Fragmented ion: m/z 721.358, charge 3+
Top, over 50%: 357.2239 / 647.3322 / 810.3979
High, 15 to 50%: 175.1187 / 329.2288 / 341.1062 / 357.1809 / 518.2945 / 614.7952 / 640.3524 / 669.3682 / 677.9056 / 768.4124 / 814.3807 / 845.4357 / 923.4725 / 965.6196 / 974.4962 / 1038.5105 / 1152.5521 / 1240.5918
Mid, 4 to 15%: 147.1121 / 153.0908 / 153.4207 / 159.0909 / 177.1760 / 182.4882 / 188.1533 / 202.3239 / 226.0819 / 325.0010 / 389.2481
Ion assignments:
175.1187 y1 +R
389.2481 y3 +TL
518.2945 y4 +E
647.3322 y5 +E
810.3979 y6 +Y
923.4725 y7 +L
1038.5105 y8 +D
1152.5521 y9 +N
357.2239 b3 +RSL
640.3524 b5 +PW
768.4124 b6 +Q
814.3807 b13-NH3(2+)
329.2288 a3
159.0909 imm W
Candidate: RSLPWQNQNDLYEETLR
Confidence: 0.99
Mods: none | Chemical formula: C94H144N28O31 | Monoisotopic mass: 2161.0552 Da | Explained intensity: 68% | Bond coverage: 11 of 16 | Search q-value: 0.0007 | Stretches of unproven order: R1-L3, P4-W5, N7-Q8, T15-L16

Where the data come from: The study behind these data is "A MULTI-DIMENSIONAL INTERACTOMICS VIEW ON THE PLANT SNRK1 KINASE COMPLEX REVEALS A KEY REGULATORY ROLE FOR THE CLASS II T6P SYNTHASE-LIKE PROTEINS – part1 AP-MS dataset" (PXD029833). organism=Arabidopsis thaliana. The study maps the protein interaction landscape of the plant SnRK1 kinase complex in Arabidopsis. This part holds affinity purification–mass spectrometry runs of GSrhino-tagged SnRK1 subunits and interactors, expressed in cell cultures or seedlings, with some experiments using DSP cross-linking or digitonin. The protease here was trypsin.